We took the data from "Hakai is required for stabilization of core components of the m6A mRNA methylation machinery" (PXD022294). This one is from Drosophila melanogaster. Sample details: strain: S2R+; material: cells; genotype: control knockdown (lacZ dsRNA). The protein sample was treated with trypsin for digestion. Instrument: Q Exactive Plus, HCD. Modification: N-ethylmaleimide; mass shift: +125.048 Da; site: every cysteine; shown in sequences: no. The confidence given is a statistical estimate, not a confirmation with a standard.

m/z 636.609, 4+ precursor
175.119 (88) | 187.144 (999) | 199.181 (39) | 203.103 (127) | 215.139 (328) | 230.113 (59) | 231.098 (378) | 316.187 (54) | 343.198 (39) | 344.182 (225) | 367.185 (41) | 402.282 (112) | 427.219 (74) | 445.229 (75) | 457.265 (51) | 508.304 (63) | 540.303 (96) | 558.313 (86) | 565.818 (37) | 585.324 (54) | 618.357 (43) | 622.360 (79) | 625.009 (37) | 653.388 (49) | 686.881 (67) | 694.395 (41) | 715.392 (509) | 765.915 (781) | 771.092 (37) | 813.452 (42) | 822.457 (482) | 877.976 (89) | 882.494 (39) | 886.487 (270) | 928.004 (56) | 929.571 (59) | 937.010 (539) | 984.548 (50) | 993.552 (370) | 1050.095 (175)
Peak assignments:
* 175.119 = y_1 +R
* 402.282 = y_3 +VK
* 618.357 = y_5 +TD
* 508.304 = y_8^2 +RQI
* 565.818 = y_9^2 +D
* 622.360 = y_10^2 +I
* 686.881 = y_11^2 +E
* 715.392 = y_12^2 +G
* 765.915 = y_13^2 +T
* 822.457 = y_14^2 +L
* 886.487 = y_15^2 +Q
* 937.010 = y_16^2 +T
* 625.009 = y_16^3
* 993.552 = y_17^2 +L
* 1050.095 = y_18^2 +I
* 215.139 = b_2 +TI
* 316.187 = b_3 +T
* 445.229 = b_4 +E
* 558.313 = b_5 +I
* 813.452 = y_14-18^2
* 877.976 = y_15-17^2
* 928.004 = y_16-18^2
* 984.548 = y_17-18^2
* 427.219 = b_4-18
* 540.303 = b_5-18
* 653.388 = b_6-18
* 882.494 = b_8-18
* 187.144 = a_2
* 203.103 = internal-TE-28
* 230.113 = internal-TQ
* 231.098 = internal-TE
* 343.198 = internal-LTQ
* 344.182 = internal-ITE
* 457.265 = internal-ITEI
Ranked matches:
1. TITEILTQLTGEIDRQITDVKR, probability 0.99
Mods: none
Elemental formula: C109H191N31O38
Share of listed intensity explained: 96%
Cleavages seen: 16 of 21
Protein match: Nuclear pore complex protein Nup88 (mbo, Q9GYU8)
Residues whose order the peaks leave open: T1-I2, R15-I17, T18-D19, V20-K21